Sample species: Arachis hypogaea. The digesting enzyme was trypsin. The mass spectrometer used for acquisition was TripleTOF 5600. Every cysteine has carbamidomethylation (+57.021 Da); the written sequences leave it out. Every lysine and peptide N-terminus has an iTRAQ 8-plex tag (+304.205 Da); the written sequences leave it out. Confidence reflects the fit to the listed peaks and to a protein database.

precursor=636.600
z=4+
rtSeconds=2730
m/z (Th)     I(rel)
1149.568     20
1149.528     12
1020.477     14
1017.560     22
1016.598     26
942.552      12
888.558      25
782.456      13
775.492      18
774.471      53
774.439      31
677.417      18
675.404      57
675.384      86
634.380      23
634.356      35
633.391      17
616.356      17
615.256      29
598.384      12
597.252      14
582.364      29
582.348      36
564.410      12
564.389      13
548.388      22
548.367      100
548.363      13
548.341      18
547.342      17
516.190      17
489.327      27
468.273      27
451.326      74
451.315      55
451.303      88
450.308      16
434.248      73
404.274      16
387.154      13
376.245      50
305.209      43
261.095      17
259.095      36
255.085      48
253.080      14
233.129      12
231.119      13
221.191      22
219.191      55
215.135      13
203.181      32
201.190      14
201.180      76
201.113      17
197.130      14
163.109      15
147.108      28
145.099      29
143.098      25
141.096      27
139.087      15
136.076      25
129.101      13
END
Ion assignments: b1 (434.248), y1 (451.315), b2 (547.342), y2 (582.364), b3-H2O (616.356), b3 (634.380), b8 (1149.568)
Best candidate: ELSPSSDEVIIVTSSLMK, probability 90%
Elemental formula: C97[13C]14H191N25[15N]2O37S | Explained intensity: 12% | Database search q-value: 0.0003 | Precursor neutral mass: 2542.371 Da